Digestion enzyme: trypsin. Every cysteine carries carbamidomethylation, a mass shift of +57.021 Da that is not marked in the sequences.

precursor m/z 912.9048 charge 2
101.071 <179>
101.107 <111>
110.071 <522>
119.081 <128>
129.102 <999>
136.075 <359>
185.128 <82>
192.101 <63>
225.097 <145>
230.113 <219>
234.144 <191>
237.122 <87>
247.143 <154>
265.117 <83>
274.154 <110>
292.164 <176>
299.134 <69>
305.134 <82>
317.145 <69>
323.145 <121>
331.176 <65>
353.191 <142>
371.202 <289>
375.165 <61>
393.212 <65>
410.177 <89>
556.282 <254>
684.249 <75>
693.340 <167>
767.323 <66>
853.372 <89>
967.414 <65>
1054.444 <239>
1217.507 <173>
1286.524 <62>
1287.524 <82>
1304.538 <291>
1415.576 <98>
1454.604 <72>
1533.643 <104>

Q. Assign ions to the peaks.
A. Imm-Q = 101.071, a1 = 101.107, Imm-H = 110.071, y1-18 = 129.102, Imm-Y = 136.075, int HS = 225.097, int TQ = 230.113, y2 = 234.144, int YT-28 = 237.122, int YT = 265.117, b2-18 = 274.154, b2 = 292.164, int TQS-18 = 299.134, int TQS = 317.145, int HGQ = 323.145, y3-18 = 353.191, y3 = 371.202, b3 = 393.212, int GQHS = 410.177, y5 = 556.282, y6 = 693.340, y13^2+ = 767.323, y7 = 853.372, y8 = 967.414, y9 = 1054.444, y10 = 1217.507, y11-18 = 1286.524, y11-18 M+1 = 1287.524, y11 = 1304.538, y12-17 = 1415.576, b12 = 1454.604, y13 = 1533.643

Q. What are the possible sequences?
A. KYTQSYSNCHGQHSK, 0.99

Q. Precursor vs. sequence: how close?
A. The calculated value is m/z 912.9077, and the resulting error is -3.2 ppm.